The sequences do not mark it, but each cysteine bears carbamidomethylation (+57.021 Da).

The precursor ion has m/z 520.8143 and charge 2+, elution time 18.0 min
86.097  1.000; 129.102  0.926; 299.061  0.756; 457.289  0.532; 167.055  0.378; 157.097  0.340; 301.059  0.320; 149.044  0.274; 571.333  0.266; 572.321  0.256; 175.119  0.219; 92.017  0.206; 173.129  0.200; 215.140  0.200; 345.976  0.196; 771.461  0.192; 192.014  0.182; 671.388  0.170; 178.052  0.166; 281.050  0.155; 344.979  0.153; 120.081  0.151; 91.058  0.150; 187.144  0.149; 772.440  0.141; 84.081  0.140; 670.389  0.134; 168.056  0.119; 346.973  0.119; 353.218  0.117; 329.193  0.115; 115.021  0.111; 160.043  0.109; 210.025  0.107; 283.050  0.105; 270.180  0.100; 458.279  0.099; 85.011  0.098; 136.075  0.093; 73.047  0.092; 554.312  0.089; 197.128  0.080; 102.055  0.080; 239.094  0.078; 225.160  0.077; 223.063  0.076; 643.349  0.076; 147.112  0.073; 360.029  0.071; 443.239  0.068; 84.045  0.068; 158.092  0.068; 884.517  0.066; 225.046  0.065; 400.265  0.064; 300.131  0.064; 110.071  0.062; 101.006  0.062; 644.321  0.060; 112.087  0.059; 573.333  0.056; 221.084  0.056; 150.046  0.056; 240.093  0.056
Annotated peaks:
- y1 +K, 147.112
- y3 +PR, 400.265
- y4 +G, 457.289
- y5 +N, 571.333
- y6 +V, 670.389
- y7 +T, 771.461
- y8 +L, 884.517
- b2 +GV, 157.097
- b3 +L, 270.180
- y5-NH3, 554.312
- b4-H2O, 353.218
- a2, 129.102
- immonium K-NH3, 84.081
- immonium L/I, 86.097
- immonium R-NH3, 112.087
Call: GVLTVNGPRK 99%
Elemental formula: C45H81N15O13; Mass error: +0.2 ppm; Matched intensity: 37%; Bond coverage: 7 of 9; Protein match: Alpha-crystallin B chain (Cryab, P23927); Location: 141-150; Precursor neutral mass: 1039.614 Da; Specificity: one end was not made by the enzyme

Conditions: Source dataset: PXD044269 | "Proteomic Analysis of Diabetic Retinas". This sample is of Mus musculus origin. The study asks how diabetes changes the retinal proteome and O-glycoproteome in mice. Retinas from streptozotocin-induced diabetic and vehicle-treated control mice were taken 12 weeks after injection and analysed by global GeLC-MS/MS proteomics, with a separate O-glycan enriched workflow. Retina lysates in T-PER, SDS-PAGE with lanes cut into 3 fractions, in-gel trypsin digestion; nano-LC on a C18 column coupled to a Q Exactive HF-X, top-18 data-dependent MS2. The proteins underwent trypsin digestion. Method used for fragmentation: HCD.